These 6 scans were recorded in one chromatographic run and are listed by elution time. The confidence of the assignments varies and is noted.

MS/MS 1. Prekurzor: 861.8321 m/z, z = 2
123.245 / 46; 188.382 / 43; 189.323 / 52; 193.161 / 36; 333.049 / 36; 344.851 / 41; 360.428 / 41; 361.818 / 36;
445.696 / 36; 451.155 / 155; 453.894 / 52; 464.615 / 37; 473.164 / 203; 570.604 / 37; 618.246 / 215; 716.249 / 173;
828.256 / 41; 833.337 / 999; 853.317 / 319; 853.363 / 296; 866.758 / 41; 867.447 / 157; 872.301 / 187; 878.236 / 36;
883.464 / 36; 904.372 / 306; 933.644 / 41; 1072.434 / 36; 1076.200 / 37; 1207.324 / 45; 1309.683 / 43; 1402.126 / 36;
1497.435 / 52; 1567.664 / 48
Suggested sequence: GADNDGSGSESGY[+79.9663]TTPK
Posterior probability: 35%
Alternative assignments: GADNDGSGSESGYTT[+79.9663]PK, 10%
These differ only in where the modification sits.
Ions assigned, assuming the first:
833.34: y7
853.32: prec-NH3^2
473.16: b5
872.30: b10-H2O

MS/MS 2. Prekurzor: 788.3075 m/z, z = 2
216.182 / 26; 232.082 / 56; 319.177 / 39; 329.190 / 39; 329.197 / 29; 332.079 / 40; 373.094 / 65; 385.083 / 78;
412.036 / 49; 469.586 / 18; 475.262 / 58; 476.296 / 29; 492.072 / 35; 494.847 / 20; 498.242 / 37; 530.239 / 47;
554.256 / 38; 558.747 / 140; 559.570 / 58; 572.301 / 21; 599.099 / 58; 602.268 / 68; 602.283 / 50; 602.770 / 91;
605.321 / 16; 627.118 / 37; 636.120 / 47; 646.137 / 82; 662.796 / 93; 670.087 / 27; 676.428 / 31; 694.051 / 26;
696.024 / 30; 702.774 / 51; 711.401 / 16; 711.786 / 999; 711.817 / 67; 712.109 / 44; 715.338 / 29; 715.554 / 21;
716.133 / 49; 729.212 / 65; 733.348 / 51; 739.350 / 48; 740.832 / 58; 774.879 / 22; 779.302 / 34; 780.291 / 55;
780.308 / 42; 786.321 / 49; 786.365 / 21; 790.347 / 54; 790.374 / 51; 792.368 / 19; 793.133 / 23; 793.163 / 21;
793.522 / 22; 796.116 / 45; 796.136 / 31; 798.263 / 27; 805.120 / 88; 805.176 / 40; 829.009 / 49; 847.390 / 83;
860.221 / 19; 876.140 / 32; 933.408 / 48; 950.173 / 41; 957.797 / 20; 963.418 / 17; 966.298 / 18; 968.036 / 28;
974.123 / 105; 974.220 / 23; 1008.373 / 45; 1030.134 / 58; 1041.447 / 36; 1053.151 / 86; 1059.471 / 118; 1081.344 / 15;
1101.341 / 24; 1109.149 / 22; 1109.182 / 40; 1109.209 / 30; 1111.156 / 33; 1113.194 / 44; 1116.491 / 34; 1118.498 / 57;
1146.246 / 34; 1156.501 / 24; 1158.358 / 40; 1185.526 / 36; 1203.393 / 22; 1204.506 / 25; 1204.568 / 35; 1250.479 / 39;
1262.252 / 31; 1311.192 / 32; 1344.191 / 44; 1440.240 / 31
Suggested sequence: Y[+79.9663]ESGPDGGEEGVSGR
Posterior probability: 85%
Alternative assignments: YES[+79.9663]GPDGGEEGVSGR, 10%
These differ only in where the modification sits.
Ions assigned, assuming the first:
558.75: y12^2
1059.47: y11
602.77: y13^2 iso1
847.39: y9
602.27: y13^2
729.21: b6
475.26: y5
790.37: y8
733.35: y7
530.24: y11^2
1158.36: b11
779.30: prec-H2O^2
1116.49: y12
715.34: y7-H2O
1101.34: b10

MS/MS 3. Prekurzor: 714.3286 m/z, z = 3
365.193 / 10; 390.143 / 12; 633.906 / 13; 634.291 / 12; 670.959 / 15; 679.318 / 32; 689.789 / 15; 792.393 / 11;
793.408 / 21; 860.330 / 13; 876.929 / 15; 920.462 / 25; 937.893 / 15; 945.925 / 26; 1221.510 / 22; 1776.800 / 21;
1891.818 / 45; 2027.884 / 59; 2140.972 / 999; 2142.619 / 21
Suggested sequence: IHNAENIQPGEQKYEY[+79.9663]K
Posterior probability: 85%
Alternative assignments: IHNAENIQPGEQKY[+79.9663]EYK, 5%
These differ only in where the modification sits.
Ions assigned, assuming the first:
2140.97: prec
2027.88: y16
679.32: b6
945.93: y15^2
920.46: b8
1221.51: y9
1776.80: y14
390.14: y2
792.39: b7
365.19: b3

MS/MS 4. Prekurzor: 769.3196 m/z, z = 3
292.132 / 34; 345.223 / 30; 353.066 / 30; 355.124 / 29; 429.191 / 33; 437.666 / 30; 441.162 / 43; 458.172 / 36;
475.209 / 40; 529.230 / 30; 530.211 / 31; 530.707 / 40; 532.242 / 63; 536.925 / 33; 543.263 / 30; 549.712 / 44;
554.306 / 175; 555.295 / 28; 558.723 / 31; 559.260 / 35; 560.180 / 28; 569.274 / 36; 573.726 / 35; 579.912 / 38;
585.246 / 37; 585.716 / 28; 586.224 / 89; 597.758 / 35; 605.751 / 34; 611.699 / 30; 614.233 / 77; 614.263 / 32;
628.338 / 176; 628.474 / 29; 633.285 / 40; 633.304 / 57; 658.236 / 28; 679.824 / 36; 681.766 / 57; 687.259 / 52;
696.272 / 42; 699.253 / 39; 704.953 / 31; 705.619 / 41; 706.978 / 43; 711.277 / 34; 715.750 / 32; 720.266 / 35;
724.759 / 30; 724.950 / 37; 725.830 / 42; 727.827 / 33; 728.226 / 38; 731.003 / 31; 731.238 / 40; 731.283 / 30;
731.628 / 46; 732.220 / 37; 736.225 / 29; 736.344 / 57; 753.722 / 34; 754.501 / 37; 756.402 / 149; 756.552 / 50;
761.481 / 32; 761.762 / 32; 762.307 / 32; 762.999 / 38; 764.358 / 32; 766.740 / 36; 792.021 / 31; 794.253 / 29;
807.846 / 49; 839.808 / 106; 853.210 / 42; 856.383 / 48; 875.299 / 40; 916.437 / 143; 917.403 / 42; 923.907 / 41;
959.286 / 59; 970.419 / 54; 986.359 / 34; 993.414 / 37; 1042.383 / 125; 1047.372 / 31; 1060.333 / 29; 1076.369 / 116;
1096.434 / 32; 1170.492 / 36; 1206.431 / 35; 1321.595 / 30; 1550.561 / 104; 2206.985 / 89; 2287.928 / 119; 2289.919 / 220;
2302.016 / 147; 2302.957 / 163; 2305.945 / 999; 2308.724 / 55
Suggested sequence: YQHY[+79.9663]GQQGQGYC[+57.0215]QPDAAVR
Posterior probability: 99%
Ions assigned:
2305.95: prec
628.34: y6
756.40: y7
916.44: y8
1042.38: b8
839.81: b13^2
1550.56: b12
614.23: b10^2
687.26: b11-NH3^2
292.13: b2
429.19: b3
345.22: y3
1321.60: y12
585.72: b9^2

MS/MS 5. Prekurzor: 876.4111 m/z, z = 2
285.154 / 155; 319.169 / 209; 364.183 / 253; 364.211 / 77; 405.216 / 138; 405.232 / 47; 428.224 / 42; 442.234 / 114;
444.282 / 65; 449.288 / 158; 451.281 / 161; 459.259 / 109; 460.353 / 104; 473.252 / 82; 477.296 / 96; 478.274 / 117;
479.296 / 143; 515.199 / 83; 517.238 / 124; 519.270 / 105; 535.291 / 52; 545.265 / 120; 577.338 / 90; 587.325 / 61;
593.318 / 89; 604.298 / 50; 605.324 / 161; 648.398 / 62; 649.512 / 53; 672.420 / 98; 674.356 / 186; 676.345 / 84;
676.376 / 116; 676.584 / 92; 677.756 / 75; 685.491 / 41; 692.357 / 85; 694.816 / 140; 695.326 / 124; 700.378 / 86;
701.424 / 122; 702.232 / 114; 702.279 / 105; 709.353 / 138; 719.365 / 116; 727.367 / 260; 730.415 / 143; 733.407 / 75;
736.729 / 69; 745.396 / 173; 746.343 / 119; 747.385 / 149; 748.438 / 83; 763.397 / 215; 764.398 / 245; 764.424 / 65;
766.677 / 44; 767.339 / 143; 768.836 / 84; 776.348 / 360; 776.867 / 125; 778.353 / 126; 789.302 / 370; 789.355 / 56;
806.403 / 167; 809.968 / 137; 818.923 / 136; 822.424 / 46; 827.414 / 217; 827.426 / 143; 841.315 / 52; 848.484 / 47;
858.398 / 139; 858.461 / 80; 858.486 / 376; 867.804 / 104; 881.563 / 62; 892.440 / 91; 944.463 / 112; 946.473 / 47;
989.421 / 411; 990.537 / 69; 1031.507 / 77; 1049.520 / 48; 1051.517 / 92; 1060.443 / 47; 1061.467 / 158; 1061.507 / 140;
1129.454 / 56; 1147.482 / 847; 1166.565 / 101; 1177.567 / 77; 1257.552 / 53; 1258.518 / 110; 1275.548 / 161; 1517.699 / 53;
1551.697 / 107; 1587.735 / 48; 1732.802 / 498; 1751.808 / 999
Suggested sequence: TVYLQSALSSSTS[+79.9663]AEK
Posterior probability: 55%
Alternative assignments: TVYLQSALSSST[+79.9663]SAEK, 20%; TVYLQSALSSS[+79.9663]TSAEK, 20%; TVYLQSALSS[+79.9663]STSAEK, 5%
These differ only in where the modification sits.
Ions assigned, assuming the first:
1751.81: prec
1147.48: y11
989.42: y9
789.30: y7
776.35: y14^2
727.37: y14-H3PO4^2
364.18: b3
763.40: b7
674.36: b6-H2O
745.40: b7-H2O
605.32: b5
1275.55: y12
767.34: y14-H2O^2
827.43: prec-H3PO4^2
694.82: y13^2
778.35: y8-H3PO4
1258.52: y12-NH3
459.26: b4-H2O
1551.70: y14
702.28: y6
692.36: b6
858.46: b8-H2O
1177.57: y12-H3PO4
587.33: b5-H2O
1257.55: y12-H2O
604.30: y6-H3PO4
1049.52: y11-H3PO4
946.47: b9-NH3
1060.44: y10

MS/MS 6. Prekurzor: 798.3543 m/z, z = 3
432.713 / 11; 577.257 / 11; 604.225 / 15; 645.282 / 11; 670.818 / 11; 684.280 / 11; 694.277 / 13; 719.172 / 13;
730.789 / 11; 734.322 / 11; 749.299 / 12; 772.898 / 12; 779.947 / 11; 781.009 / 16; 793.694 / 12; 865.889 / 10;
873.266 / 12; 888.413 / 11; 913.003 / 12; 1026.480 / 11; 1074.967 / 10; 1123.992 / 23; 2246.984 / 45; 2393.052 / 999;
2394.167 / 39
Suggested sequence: FPDEDEILEKDEALEDEDNK
Posterior probability: 60%
Ions assigned:
2393.05: prec
2246.98: b19
1123.99: b19^2
604.23: b5
749.30: y6
1074.97: y18^2

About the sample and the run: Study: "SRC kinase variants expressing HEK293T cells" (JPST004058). The sample originates from Homo sapiens. The sample: strain: HEK293T; material: cell lysate; extract: TiO2 phosphopeptide enrichment. Enzyme: trypsin.